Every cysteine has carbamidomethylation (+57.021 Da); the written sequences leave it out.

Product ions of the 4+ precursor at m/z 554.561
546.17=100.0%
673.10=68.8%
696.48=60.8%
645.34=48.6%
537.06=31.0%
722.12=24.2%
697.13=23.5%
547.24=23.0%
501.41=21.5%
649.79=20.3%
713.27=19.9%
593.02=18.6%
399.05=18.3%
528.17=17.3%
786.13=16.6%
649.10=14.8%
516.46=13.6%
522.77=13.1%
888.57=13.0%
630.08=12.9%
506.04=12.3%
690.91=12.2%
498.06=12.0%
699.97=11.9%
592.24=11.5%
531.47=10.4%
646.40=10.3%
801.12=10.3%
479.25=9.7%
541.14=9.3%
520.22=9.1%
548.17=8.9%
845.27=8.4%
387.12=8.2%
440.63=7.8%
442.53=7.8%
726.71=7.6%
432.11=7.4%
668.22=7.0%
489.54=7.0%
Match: KAAGISSGSSRPNTQKVGTVNR
Estimated probability: 99%
Elemental formula: C90H159N33O32
Matched intensity: 51%
Bond coverage: 7 of 21
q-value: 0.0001
Neutral mass: 2214.215 Da
Labelled peaks: 546.17 [y5] | 645.34 [y6] | 801.12 [y15^2] | 630.08 [y18^3] | 673.10 [y20^3] | 696.48 [y21^3] | 722.12 [b15^2] | 786.13 [b16^2] | 528.17 [b6 or y5-H2O] | 547.24 [y5 isotope] | 646.40 [y6 isotope]

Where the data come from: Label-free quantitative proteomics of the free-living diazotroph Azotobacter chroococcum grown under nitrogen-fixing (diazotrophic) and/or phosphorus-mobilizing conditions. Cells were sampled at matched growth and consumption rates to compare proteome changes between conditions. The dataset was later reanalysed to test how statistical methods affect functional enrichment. Recorded for this sample: organism: Azotobacter chroococcum; strain: NCIMB 8003; material: cells. The digesting enzyme was trypsin. Fragment spectra were generated by CID and measured on Orbitrap Fusion. Expect fragment mass errors of up to 0.5 m/z.